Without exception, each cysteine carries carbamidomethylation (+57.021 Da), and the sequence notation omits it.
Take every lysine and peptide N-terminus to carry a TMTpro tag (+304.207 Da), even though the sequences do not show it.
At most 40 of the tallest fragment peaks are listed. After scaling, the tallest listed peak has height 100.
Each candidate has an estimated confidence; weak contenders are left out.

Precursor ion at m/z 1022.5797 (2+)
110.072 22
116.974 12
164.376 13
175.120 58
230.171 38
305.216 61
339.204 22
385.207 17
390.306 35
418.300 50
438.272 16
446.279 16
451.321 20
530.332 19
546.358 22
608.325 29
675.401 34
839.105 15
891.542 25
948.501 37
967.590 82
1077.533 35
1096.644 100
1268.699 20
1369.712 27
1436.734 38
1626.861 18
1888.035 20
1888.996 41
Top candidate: IQETGDEPLQVLIER - 90%
Modifications: only the fixed ones | Chemical formula: C83[13C]7H151N21[15N]2O30 | Calculated monoisotopic mass: 2043.1173 Da | Intensity explained: 65% | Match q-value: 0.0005 | Source protein: A-kinase anchor protein 9 (Akap9, Q70FJ1) | Protein positions: 1139-1153 | Protein's organism: Mus musculus | Observed mass: 2043.145 Da | Residues the ladder does not order: G5-D6, P8-V11, L12-E14
Explained peaks: {"175.120": "y1", "305.216": "whole tag", "339.204": "int(PLQ)", "390.306": "a1", "418.300": "b1", "438.272": "int(PLQV)", "530.332": "y4", "546.358": "b2", "675.401": "b3", "948.501": "b6", "967.590": "y8", "1077.533": "b7", "1096.644": "y9", "1268.699": "y11", "1626.861": "y14"}

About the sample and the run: Species: Mus musculus. The sample: material: medial prefrontal cortex. Digest: trypsin. The peptides were measured on Orbitrap Fusion Lumos.